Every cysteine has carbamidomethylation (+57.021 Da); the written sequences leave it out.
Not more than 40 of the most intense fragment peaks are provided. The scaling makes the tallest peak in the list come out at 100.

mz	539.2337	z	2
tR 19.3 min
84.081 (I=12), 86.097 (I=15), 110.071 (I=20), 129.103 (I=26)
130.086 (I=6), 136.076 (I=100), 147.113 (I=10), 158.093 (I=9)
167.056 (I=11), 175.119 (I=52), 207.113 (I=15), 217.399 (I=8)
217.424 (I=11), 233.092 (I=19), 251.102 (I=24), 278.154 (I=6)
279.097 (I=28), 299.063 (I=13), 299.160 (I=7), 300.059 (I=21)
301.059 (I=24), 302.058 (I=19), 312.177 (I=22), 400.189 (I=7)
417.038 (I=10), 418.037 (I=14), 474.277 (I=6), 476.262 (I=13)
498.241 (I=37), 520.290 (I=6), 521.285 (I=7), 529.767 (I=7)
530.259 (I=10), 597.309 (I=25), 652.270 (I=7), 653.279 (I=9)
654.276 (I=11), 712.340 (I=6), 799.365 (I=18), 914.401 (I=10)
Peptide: YDSDVGEHR
Match confidence: 0.99
PTMs: none; Calculated mass: 1076.4523 Da; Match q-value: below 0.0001; Observed mass: 1076.453 Da; Residues whose order the peaks leave open: G6-E7
What each peak is: 110.071 = Imm-H, 136.076 = Imm-Y, 158.093 = y1-NH3, 175.119 = y1, 251.102 = a2, 279.097 = b2, 299.160 = y5(2+), 312.177 = y2, 400.189 = y7(2+), 498.241 = y4, 597.309 = y5, 712.340 = y6, 799.365 = y7, 914.401 = y8

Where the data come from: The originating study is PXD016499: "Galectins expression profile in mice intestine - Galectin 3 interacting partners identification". Sample organism: Mus musculus. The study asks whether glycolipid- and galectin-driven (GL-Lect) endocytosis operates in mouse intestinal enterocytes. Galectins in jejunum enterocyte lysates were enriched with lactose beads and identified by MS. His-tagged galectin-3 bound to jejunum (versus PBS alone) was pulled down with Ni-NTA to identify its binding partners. Cleavage enzyme: trypsin. Precursors were fragmented using HCD.